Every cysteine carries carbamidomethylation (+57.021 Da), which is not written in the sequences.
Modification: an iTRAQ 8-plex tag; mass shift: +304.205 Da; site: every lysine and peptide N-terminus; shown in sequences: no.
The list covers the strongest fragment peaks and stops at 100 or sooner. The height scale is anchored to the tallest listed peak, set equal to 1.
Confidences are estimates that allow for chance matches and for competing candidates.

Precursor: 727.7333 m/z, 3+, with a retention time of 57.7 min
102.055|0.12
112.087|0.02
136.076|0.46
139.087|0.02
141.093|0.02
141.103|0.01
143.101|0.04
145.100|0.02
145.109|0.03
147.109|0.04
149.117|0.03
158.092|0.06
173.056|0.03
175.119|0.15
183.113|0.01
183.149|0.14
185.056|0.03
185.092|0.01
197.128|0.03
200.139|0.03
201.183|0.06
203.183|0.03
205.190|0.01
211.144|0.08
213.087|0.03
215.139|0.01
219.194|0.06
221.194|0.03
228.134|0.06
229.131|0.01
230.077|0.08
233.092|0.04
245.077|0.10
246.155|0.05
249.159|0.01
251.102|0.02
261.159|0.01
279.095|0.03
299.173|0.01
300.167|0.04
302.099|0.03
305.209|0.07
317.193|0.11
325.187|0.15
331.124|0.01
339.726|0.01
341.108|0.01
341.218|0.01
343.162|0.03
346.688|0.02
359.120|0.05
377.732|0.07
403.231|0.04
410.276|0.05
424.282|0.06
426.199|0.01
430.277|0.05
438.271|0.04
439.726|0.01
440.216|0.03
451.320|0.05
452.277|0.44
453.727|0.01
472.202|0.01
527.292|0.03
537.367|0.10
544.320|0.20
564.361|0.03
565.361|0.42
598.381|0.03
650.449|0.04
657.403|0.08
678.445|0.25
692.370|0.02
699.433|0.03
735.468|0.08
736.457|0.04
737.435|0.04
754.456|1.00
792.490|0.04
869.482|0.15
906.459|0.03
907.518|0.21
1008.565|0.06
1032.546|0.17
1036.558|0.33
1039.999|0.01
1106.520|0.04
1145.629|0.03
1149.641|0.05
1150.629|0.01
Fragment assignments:
m/z 175.12: y1 +R
m/z 246.16: y2 +A
m/z 317.19: y3 +A
m/z 430.28: y4 +I
m/z 544.32: y5 +N
m/z 657.40: y6 +L
m/z 754.46: y7 +P
m/z 377.73: y7++
m/z 869.48: y8 +D
m/z 1032.55: y9 +Y
m/z 1145.63: y10 +I
m/z 452.28: b1 +F
m/z 565.36: b2 +L
m/z 678.45: b3 +I
m/z 735.47: b4 +G
m/z 792.49: b5 +G
m/z 907.52: b6 +D
m/z 1036.56: b7 +E
m/z 1149.64: b8 +I
m/z 158.09: y1-NH3
m/z 229.13: y2-NH3
m/z 300.17: y3-NH3
m/z 527.29: y5-NH3
m/z 737.44: y7-NH3
m/z 424.28: a1
m/z 537.37: a2
m/z 650.45: a3
m/z 1008.57: a7
m/z 173.06: internal GD
m/z 183.15: internal PL-CO
m/z 185.09: internal DP-CO
m/z 200.14: internal LN-CO
m/z 211.14: internal PL
m/z 213.09: internal DP
m/z 228.13: internal LN
m/z 230.08: internal GGD
m/z 245.08: internal DE
m/z 251.10: internal YD-CO
m/z 279.10: internal YD
m/z 299.17: internal NIA
m/z 302.10: internal GDE
m/z 325.19: internal PLN
m/z 341.22: internal LNI
m/z 343.16: internal IGGD
m/z 359.12: internal GGDE
m/z 438.27: internal PLNI
m/z 440.22: internal DPLN
m/z 102.06: E immonium
m/z 112.09: R-NH3 immonium
m/z 136.08: Y immonium
Candidate: FLIGGDEIYDPLNIAAR [near certain, 99%]
Matched intensity: 84%; Precursor neutral mass: 2180.178 Da; Order not shown by the fragments: none

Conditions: Sample from Prorocentrum donghaiense. The sample: material: cells; medium: K medium in filtered seawater (30 psu); itraq mix: 19, 22, 25 and 28 °C, two biological replicates each. Proteolytic enzyme: trypsin. MS instrument: Q Exactive | fragmentation: HCD.